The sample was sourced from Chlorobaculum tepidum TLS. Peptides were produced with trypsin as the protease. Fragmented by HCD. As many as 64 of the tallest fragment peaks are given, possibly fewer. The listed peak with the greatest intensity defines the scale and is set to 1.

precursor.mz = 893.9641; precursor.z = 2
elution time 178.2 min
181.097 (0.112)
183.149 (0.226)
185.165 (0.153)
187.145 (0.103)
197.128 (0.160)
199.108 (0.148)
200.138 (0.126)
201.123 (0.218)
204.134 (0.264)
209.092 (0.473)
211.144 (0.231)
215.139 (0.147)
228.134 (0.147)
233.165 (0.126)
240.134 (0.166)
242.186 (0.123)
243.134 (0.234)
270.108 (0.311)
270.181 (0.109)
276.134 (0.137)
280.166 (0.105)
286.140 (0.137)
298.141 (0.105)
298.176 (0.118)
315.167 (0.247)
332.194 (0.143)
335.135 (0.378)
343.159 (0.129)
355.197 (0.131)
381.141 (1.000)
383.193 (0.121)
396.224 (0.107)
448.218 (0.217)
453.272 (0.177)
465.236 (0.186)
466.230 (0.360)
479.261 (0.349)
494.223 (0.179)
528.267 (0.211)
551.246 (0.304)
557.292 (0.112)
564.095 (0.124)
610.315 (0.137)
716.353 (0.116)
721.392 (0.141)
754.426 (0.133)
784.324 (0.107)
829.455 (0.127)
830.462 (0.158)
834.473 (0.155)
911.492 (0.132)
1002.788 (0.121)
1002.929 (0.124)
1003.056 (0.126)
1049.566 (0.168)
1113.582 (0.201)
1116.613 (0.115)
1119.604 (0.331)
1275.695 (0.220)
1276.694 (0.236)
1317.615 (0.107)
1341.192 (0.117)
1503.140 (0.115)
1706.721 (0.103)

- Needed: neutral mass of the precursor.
  Neutral mass = 2 × (m/z − 1.00728) = 1785.914 Da.

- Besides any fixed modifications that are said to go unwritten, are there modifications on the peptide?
  Nope.

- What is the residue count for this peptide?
  Peptide length = 17 residues.

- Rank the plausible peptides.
  * EPGDIGVADVIEIFQGK | very strong, 99%

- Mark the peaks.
  b4-18	381.14
b2-18	209.09
y4	479.26
y10	1119.60
PGD internal	270.11
b6-18	551.25
y2	204.13
y3-17	315.17
y12 13C	1276.69
y12	1275.70
b5-18	494.22
y7	834.47
a2	199.11
GVA internal	228.13
y3	332.19
y6	721.39
GDI internal	286.14
GDIG internal	343.16
PGDI internal	383.19
IGV internal	270.18

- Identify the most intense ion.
  For m/z 381.141, the assignment is b4-18: the first 4 residues (EPGD), charge 1+ after loss of water.

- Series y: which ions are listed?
  y2, y3, y4, y6, y7, y10 and y12.